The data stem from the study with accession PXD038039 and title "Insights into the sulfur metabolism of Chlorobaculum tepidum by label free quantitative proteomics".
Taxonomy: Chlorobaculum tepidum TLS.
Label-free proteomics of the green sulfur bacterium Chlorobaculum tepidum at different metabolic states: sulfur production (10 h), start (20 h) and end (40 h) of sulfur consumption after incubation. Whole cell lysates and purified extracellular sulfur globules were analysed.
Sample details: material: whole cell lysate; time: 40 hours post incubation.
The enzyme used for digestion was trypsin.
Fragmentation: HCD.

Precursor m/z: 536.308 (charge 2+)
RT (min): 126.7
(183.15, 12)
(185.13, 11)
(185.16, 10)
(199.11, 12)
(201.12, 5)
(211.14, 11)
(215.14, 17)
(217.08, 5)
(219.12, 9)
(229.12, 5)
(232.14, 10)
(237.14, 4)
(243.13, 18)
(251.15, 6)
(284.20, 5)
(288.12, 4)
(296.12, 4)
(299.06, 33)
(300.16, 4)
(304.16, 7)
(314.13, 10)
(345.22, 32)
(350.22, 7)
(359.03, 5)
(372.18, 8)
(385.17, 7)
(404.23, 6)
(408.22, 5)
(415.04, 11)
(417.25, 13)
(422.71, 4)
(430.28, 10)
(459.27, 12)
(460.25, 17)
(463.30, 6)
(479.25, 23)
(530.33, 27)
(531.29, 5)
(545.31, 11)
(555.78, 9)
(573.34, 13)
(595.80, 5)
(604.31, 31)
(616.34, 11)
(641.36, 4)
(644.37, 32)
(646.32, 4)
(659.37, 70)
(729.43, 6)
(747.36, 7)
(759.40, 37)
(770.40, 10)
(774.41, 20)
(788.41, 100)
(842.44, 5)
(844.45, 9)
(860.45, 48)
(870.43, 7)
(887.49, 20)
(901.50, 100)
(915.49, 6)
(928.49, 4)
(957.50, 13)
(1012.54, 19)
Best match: AVIEELLER
Match confidence: firm, 99%
Alternatives: n/a
PTMs: none
Bond coverage: 6 of 8
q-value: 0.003
From protein: Endonuclease MutS2 (mutS2, Q8KFJ2)
Organism: Chlorobaculum tepidum
Order taken from the database: A1-V2, E8-R9
Interpreted peaks:
304.16: y2
417.25: y3
530.33: y4
659.37: y5
788.41: y6
901.50: y7
284.20: b3
641.36: y5-H2O
770.40: y6-H2O
372.18: int(IEE)
Likely co-fragmented peptide: M[Oxidation]VLVHPADIADIAAR [z=3] - y4 430.28, b4 459.27, y5 545.31, y6 616.34, y7 729.43, y8 844.45, y9 915.49, y10 1012.54